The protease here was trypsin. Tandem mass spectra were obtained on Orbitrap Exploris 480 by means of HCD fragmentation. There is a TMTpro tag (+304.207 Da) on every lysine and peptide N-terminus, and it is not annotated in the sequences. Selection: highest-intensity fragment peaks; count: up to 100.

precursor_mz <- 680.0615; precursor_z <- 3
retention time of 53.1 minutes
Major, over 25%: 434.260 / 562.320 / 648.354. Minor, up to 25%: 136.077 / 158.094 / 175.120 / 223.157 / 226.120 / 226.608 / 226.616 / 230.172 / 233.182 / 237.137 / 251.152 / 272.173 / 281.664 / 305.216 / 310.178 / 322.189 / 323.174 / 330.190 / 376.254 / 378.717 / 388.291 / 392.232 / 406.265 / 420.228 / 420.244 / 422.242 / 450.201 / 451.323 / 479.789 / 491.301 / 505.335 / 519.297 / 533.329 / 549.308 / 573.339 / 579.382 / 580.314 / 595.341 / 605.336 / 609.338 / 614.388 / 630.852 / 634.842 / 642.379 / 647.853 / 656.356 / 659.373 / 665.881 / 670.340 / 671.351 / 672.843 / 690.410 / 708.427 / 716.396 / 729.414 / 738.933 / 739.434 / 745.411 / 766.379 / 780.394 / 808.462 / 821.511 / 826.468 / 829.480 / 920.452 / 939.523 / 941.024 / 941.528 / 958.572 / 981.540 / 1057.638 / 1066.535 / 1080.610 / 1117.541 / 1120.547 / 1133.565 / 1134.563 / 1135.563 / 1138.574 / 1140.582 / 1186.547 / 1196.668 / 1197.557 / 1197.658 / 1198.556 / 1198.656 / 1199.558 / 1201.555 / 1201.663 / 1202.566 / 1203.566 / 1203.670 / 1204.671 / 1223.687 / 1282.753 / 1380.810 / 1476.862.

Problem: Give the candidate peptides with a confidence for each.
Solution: EQPPPQVHIEQK, 0.99

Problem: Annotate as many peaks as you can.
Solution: 562.320 (b2), 434.260 (b1), 708.427 (y3), 821.511 (y4), 451.323 (y1), 1080.610 (b7), 659.373 (b3), 420.228 (internal-QPPP), 690.410 (y9^2), 981.540 (b6), 958.572 (y5), 305.216 (tag ion), 739.434 (y10^2 M+1), 609.338 (b8^2), 519.297 (internal-PPPQV), 579.382 (y2), 738.933 (y10^2), 323.174 (internal-QPP), 479.789 (y5^2), 1282.753 (y8), 656.356 (internal-PPPQVH), 406.265 (a1), 1476.862 (y10), 1057.638 (y6), 422.242 (internal-PPQV), 665.881 (b9^2)

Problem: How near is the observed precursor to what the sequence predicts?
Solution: Computed m/z 680.0574, giving +6.0 ppm error.

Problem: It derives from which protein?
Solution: Extracellular matrix protein 1 (Ecm1, Q61508), residues 121 to 132 (other genes whose proteins hold it: 2).